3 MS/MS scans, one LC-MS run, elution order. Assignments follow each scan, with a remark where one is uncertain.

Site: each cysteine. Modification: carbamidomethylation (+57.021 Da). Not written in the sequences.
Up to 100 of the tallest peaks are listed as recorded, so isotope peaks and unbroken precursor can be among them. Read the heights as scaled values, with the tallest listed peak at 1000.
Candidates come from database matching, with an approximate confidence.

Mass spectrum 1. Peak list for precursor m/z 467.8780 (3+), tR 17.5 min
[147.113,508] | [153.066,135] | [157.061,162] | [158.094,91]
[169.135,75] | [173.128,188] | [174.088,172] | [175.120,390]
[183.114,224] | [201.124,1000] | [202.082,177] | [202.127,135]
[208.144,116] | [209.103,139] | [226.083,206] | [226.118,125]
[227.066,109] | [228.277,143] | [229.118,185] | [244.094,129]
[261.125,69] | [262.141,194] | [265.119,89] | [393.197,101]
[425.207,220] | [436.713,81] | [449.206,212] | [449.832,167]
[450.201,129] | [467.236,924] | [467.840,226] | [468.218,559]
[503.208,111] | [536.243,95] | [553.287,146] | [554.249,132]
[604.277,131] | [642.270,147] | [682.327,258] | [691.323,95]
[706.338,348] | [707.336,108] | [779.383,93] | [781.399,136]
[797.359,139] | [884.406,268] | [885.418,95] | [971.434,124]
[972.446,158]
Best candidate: VENSSSDKEYDK selected as M+1
Conf.: 99%
Fragment annotation: 201.124 = a2; 147.113 = y1; 884.406 = y7; 682.327 = y5; 425.207 = y3; 226.083 = int(EN-H2O); 262.141 = y2; 229.118 = b2; 202.082 = int(NS); 174.088 = int(NS-CO); 972.446 = y8 iso1; 642.270 = y11-H2O++; 797.359 = y6; 202.127 = a2 iso1; 554.249 = y4; 244.094 = int(EN); 971.434 = y8; 536.243 = y4-H2O

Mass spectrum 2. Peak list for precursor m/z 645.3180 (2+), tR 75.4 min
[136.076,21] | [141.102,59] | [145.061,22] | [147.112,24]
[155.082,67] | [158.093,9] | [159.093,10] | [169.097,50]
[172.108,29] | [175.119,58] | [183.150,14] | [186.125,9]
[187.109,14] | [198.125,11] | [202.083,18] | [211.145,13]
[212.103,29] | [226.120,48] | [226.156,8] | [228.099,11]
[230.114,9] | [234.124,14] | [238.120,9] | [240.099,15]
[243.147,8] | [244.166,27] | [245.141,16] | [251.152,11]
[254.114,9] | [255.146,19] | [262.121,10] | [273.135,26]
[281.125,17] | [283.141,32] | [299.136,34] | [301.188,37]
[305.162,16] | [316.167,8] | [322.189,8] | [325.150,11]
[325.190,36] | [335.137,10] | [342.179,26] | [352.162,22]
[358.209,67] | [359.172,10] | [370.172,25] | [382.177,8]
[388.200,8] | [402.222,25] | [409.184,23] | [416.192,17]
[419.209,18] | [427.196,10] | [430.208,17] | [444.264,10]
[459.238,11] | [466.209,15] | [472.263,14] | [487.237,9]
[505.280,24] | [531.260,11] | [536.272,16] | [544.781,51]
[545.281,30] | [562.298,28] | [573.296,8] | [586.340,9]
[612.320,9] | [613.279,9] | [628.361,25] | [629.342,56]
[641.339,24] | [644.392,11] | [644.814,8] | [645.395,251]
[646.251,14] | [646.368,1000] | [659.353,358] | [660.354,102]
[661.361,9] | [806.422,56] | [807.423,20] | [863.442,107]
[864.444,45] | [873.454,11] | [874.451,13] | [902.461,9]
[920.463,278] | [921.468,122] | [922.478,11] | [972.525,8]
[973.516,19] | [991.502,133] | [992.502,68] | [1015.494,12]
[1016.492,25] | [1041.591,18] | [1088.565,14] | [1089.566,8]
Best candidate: SGGPAGGFPGFGGPK
Conf.: 99%
Source protein: STI1 domain-containing protein (101742938, A0A8R2AL80)
Location: 363-377
Organism: Bombyx mori
Fragment annotation: 659.353 = y7; 920.463 = y10; 991.502 = y11; 921.468 = y10 iso1; 863.442 = y9; 660.354 = y7 iso1; 992.502 = y11 iso1; 155.082 = int(GP); 358.209 = y4; 141.102 = int(PA-CO); 806.422 = y8; 544.781 = y12++; 169.097 = int(PA); 226.120 = int(GPA); 864.444 = y9 iso1; 301.188 = y3; 299.136 = b4; 283.141 = int(GGPA); 545.281 = y12++ iso1; 212.103 = int(GGP); 562.298 = y6; 244.166 = y2; 342.179 = a5; 370.172 = b5; 505.280 = y5; 147.112 = y1; 409.184 = b6-H2O; 352.162 = b5-H2O; 145.061 = b2; 807.423 = y8 iso1; 202.083 = b3; 416.192 = int(PGFGG); 430.208 = int(PAGGF); 281.125 = b4-H2O; 536.272 = y12-NH3++; 466.209 = b7-H2O; 922.478 = y10 iso2; 262.121 = int(GGF); 359.172 = int(GGFP); 427.196 = b6; 613.279 = b8-H2O; 661.361 = y7 iso2; 573.296 = y13++; 226.156 = y2-H2O

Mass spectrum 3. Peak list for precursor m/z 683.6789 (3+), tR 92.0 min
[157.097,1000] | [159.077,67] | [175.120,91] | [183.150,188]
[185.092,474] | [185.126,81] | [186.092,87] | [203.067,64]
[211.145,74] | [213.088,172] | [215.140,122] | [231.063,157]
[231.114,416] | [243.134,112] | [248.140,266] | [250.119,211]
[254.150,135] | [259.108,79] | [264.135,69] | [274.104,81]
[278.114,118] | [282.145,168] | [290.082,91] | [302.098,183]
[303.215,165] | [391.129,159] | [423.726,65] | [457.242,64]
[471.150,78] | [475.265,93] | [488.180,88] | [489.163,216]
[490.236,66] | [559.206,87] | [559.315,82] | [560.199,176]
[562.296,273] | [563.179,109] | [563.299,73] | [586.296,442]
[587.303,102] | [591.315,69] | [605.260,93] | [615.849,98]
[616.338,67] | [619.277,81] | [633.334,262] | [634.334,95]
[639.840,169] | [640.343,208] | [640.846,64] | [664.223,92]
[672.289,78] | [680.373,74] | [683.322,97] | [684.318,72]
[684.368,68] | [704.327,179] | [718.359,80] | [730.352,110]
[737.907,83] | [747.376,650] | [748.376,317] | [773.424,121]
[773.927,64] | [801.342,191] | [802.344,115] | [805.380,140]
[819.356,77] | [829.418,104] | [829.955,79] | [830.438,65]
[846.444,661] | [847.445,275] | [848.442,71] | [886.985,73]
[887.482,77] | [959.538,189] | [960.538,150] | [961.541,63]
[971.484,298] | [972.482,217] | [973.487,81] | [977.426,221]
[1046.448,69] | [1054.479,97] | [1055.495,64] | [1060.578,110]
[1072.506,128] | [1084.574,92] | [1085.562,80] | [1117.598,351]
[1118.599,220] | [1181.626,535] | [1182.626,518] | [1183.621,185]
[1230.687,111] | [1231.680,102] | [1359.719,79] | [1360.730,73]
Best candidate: EFNDALELGTIVNASGDRK
Conf.: 75%
Fragment annotation: 846.444 = y8; 747.376 = y7; 1117.598 = y11; 748.376 = y7 iso1; 847.445 = y8 iso1; 562.296 = y5; 633.334 = y6; 1118.599 = y11 iso1; 489.163 = b4-NH3; 801.342 = b7-H2O; 959.538 = y9; 560.199 = b5-NH3; 303.215 = y2; 960.538 = y9 iso1; 1072.506 = b10-H2O; 802.344 = b7-H2O iso1; 1230.687 = y12; 730.352 = y7-NH3; 1060.578 = y10; 829.418 = y8-NH3; 1231.680 = y12 iso1; 615.849 = y12++; 634.334 = y6 iso1; 475.265 = y4; 488.180 = b4-H2O; 1359.719 = y13; 259.108 = b2-H2O; 819.356 = b7; 680.373 = y13++; 563.299 = y5 iso1; 1360.730 = y13 iso1; 848.442 = y8 iso2; 423.726 = y8++; 961.541 = y9 iso2

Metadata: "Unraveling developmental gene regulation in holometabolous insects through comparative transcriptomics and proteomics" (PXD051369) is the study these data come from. Species sampled: Bombyx mori. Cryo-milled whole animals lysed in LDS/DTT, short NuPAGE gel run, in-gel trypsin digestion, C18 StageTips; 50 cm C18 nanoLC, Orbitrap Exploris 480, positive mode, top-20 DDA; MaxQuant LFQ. Conditions of this sample: material: whole animal; time: egg, freshly laid (white); stage: egg. The protease used was trypsin. The instrument was Orbitrap Exploris 480, and the fragmentation method was HCD.